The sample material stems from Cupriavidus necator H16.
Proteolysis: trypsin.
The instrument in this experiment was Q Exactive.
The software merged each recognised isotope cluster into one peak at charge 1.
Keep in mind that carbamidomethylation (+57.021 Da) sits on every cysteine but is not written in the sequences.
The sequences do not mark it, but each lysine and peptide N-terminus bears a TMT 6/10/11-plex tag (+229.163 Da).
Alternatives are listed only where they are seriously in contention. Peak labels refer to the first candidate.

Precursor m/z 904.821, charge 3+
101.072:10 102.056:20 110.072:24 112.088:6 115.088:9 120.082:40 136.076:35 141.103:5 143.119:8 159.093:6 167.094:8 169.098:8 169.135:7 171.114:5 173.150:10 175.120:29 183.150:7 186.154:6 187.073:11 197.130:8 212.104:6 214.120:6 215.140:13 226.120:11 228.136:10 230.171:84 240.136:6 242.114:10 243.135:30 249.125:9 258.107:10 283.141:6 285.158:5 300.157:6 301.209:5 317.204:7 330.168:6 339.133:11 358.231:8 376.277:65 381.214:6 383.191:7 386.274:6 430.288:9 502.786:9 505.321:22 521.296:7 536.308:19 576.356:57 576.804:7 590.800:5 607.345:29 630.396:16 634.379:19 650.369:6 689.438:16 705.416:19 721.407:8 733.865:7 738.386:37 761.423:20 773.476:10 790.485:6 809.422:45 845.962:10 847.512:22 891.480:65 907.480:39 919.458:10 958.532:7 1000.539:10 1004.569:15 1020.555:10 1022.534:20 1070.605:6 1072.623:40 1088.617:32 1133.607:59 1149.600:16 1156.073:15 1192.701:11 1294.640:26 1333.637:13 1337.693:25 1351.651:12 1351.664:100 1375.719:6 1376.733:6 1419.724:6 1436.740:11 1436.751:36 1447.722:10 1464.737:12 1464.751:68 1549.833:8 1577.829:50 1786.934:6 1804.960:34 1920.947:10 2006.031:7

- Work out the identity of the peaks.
  376.277 -> y1 +K | 536.308 -> y2 +C | 607.345 -> y3 +A | 738.386 -> y4 +M | 809.422 -> y5 +A | 1022.534 -> y7 +NV | 386.274 -> b1 +R | 761.423 -> b4 +YPD | 381.214 -> b4 2+ | 590.800 -> b9 2+ | 1294.640 -> b10 +N | 1351.664 -> b11 +G | 1464.737 -> b12 +L | 1577.829 -> b13 +I | 845.962 -> b14 2+ +L | 1804.960 -> b15 +N | 1447.722 -> b12-NH3 | 1786.934 -> b15-H2O | 1436.751 -> a12 | 1549.833 -> a13 | 285.158 -> int NGL | 112.088 -> Imm-R-NH3 | 120.082 -> Imm-F | 136.076 -> Imm-Y | 230.171 -> intact tag

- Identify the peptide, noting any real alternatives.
  RYPDASGGFNGLILNVAMACK
Estimated probability: 0.99

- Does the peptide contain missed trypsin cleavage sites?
  1, on the C-terminal side of R1.